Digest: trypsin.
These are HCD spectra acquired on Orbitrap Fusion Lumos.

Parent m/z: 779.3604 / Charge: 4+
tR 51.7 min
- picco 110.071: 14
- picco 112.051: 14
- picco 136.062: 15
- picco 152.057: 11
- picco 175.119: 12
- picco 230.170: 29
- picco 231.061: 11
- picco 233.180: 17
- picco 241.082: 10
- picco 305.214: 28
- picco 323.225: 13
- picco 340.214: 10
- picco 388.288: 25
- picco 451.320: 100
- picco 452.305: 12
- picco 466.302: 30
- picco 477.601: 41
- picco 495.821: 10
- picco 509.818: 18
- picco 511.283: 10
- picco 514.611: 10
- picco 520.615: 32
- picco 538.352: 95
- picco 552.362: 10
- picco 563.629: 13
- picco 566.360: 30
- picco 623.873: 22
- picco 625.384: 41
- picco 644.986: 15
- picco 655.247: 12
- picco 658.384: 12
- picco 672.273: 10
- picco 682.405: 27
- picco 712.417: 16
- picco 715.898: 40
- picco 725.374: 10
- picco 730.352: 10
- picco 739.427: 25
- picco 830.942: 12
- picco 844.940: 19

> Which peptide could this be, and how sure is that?
(tmtpro)-GK(tmtpro)HSLDS(ph)DEEEDDDDGGSSK(tmtpro)
Chance of being right: 99%
Alternative assignments: n/a

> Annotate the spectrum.
110.071: imm(H)
231.061: int(DD)
305.214: cleaved tag
340.214: b4(3+)
451.320: y1
466.302: b3(2+)
509.818: b4(2+)
538.352: y2
566.360: b5(2+)
623.873: b6(2+)
625.384: y3
658.384: b7-H3PO4(2+)
682.405: y4
715.898: b8-H3PO4(2+)
739.427: y5
844.940: b10-H3PO4(2+)

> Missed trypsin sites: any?
The sequence shows 1: after K2.